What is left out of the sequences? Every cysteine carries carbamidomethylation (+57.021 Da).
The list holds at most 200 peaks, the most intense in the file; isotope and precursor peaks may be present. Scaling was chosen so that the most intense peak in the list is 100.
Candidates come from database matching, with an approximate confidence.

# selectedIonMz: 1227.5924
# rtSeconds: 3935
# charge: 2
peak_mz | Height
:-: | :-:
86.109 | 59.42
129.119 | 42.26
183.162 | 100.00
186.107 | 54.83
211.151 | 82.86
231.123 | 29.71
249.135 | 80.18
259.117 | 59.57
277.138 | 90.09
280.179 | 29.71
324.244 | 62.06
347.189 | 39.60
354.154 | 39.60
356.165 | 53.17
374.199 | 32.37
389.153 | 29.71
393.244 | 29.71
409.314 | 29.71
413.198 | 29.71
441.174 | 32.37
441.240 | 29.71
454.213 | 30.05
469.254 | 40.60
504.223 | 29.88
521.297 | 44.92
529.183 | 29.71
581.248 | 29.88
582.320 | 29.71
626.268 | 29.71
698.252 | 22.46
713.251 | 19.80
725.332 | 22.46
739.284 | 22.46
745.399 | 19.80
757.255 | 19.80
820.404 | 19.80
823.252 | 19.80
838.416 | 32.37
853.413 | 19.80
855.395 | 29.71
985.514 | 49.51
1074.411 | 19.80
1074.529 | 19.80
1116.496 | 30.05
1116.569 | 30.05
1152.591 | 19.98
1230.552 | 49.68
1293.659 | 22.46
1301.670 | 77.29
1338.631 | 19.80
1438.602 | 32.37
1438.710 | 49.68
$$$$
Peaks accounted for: 521.297: y4; 985.514: y8; 1116.569: y9; 1301.670: y11; 1438.710: y12; 1338.631: b12; 259.117: b2-H2O; 356.165: b3-H2O; 469.254: b4-H2O; 582.320: b5-H2O; 441.174: internal SSEH
Potential peptides:
1) EFPLILSSEHANMFGIFQAFR, probability 90%
PTMs: none | Calculated monoisotopic mass: 2453.2202 Da | Cleavages seen: 5 of 20 | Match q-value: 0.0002 | Neutral mass: 2453.170 Da

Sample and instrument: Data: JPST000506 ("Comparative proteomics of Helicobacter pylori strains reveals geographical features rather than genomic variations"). Recorded for this sample: organism: Helicobacter pylori. Enzyme: trypsin.